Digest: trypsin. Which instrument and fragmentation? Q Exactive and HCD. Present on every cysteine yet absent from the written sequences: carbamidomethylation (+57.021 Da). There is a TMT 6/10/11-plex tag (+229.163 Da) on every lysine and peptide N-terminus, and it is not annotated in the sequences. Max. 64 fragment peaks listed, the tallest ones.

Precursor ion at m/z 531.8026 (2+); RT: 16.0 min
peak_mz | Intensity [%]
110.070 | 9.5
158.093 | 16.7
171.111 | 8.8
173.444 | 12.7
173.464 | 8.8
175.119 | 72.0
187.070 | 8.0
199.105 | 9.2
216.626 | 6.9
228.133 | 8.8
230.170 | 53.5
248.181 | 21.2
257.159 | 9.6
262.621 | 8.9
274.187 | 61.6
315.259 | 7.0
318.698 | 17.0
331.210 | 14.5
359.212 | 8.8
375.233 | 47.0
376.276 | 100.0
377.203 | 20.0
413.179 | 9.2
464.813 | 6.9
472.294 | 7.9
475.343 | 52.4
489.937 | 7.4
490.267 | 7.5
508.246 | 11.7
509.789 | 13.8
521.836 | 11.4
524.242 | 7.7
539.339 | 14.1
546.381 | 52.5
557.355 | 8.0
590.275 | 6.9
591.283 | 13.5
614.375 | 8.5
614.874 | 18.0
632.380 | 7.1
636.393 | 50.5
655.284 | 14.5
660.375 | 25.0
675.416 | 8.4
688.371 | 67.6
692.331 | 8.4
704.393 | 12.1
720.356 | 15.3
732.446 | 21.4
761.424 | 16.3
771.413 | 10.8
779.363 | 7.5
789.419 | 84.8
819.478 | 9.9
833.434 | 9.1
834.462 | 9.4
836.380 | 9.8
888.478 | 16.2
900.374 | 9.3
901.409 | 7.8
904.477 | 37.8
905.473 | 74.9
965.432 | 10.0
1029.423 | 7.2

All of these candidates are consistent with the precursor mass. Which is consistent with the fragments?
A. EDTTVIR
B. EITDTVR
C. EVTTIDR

B, EITDTVR. Series b and y, matched ions: 4 for A, 9 for B and 5 for C.

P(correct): 99%
Annotated peaks: 158.093 -> y1-NH3, 175.119 -> y1, 230.170 -> cleaved tag, 257.159 -> y2-NH3, 274.187 -> y2, 359.212 -> b1, 375.233 -> y3, 472.294 -> b2, 490.267 -> y4, 660.375 -> a4, 688.371 -> b4, 704.393 -> y6, 761.424 -> a5, 771.413 -> b5-H2O, 789.419 -> b5